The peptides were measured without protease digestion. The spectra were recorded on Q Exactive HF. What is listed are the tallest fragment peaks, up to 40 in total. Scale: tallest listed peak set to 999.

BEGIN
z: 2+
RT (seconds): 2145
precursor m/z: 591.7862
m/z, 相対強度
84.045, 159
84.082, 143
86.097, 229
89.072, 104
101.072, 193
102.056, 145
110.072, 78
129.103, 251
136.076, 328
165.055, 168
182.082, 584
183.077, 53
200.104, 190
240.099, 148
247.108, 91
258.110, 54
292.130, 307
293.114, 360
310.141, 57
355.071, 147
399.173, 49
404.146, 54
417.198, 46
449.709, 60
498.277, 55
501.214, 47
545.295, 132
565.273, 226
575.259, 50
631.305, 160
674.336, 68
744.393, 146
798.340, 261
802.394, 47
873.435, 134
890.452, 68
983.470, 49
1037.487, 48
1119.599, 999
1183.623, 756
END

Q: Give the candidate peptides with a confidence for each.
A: AQKSSELEQY
How sure: very high, 99%

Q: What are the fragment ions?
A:
y1	182.082
y2-17	293.114
imm(Y)	136.076
y2-18	292.130
imm(L/I)	86.097
imm(Q)	101.072
b2	200.104
b6	631.305
imm(E-18)	84.045
b7	744.393
imm(E)	102.056
imm(K-17)	84.082
b8	873.435
y2	310.141
b2-17	183.077
y8	983.470
internal SSEL	417.198